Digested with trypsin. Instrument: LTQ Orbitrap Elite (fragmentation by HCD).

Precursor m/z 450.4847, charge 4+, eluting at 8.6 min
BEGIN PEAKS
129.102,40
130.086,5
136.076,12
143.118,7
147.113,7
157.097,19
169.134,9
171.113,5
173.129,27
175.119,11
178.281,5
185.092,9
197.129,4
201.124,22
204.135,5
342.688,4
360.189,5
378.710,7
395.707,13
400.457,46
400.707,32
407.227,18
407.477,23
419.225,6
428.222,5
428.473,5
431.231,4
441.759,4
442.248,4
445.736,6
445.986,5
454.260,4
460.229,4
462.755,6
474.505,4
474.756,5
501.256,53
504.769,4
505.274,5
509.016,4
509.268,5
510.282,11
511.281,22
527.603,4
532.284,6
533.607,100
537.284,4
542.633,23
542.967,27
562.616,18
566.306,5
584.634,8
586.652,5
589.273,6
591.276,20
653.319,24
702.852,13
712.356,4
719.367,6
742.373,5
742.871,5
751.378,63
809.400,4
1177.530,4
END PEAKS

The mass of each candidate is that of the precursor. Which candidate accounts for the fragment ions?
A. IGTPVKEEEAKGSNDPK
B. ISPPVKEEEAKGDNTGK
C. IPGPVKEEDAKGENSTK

The answer is B. Matching the b and y ions to the spectrum gives 3 for A, 17 for B and 2 for C.

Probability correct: 99%
Peaks accounted for:
- 129.102: y1-18
- 130.086: y1-17
- 147.113: y1
- 157.097: int SP-28
- 169.134: int PV-28
- 173.129: a2
- 185.092: int SP
- 197.129: int PV
- 201.124: b2
- 204.135: y2
- 360.189: y7(2+)
- 395.707: y8(2+)
- 400.457: y15(4+)
- 400.707: y15(4+) isotope
- 419.225: y4
- 445.986: precursor-18(4+)
- 460.229: y9(2+)
- 501.256: y14(3+)
- 533.607: y15(3+)
- 562.616: y16(3+)
- 589.273: y11(2+)
- 591.276: y6
- 653.319: y12(2+)
- 702.852: y13(2+)
- 712.356: int PVKEEE
- 719.367: y7
- 742.373: y14-18(2+)
- 742.871: y14-17(2+)
- 751.378: y14(2+)
- 1177.530: y11